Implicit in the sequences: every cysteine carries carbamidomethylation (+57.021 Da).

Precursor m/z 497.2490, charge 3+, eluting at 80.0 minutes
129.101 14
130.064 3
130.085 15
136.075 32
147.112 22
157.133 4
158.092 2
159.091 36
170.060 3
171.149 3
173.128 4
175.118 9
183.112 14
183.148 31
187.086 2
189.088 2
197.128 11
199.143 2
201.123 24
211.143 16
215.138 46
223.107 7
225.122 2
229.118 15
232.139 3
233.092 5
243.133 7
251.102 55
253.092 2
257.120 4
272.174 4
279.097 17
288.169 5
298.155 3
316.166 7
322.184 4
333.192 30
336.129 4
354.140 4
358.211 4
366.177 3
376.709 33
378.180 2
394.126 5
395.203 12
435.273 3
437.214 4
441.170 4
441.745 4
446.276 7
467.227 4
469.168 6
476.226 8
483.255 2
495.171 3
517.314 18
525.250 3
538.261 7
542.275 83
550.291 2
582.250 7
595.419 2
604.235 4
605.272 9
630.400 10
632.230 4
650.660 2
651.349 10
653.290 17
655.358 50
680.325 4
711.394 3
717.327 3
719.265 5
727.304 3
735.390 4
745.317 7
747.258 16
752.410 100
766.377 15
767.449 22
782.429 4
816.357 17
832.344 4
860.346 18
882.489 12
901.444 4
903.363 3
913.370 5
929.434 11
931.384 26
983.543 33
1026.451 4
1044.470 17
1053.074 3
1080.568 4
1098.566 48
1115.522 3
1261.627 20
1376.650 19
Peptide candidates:
1. LDYDTDHIALWK: favoured
2. LDYDTDHIAIWK: outside chance
Leucine and isoleucine cannot be told apart here.
Neutral mass: 1488.725 Da
Identified fragments, assuming the first: 147.112 y1+, 333.192 y2+, 446.276 y3+, 517.314 y4+, 630.400 y5+, 767.449 y6+, 882.489 y7+, 441.745 y7++, 983.543 y8+, 1098.566 y9+, 1261.627 y10+, 1376.650 y11+, 229.118 b2+, 860.346 b7+, 1044.470 b9+, 129.101 y1-H2O+, 130.085 y1-NH3+, 316.166 y2-NH3+, 483.255 y8-H2O++, 1080.568 y9-H2O+, 680.325 y11-NH3++, 1026.451 b9-H2O+, 201.123 a2+, 832.344 a7+, 336.129 int(TDH-H2O), 354.140 int(TDH), 366.177 int(DHI), 394.126 int(DYD), 435.273 int(HIAL), 437.214 int(DHIA), 467.227 int(TDHI), 469.168 int(DTDH), 495.171 int(DYDT), 136.075 immonium Y, 159.091 immonium W
Looks chimeric with: EIPLFYGR, 2+, precursor 497.77. Ions: 175.118 y1+, 232.139 y2+, 243.133 b2+, 395.203 y3+, 542.275 y4+, 655.358 y5+, 752.410 y6+

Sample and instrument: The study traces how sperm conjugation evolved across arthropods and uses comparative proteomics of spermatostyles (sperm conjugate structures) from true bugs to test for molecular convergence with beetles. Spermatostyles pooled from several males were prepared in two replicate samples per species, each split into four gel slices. Protein cleavage by trypsin. MS used: Orbitrap Fusion Lumos.